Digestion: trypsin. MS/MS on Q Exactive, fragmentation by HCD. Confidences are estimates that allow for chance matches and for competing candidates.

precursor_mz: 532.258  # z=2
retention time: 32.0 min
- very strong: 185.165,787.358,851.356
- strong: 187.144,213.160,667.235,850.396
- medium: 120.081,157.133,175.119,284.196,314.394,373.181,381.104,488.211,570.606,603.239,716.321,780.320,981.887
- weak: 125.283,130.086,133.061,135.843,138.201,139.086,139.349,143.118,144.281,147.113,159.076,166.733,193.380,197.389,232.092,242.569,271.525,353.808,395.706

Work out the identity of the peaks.
- 185.165: a2
- 787.358: y7-CH4SO
- 851.356: y7
- 213.160: b2
- 667.235: y5
- 175.119: y1
- 716.321: y6-CH4SO
- 780.320: y6
- 603.239: y5-CH4SO
- 284.196: b3
- 488.211: y4-CH4SO
- 373.181: y3-CH4SO

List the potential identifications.
VIAIDDM[Oxidation]DR (0.99)

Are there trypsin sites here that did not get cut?
No missed sites.

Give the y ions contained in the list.
y1, y5, y6 and y7.

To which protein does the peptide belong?
Uncharacterized protein (THSYN_32100, A0A2K8UJ09), residues 84 to 92.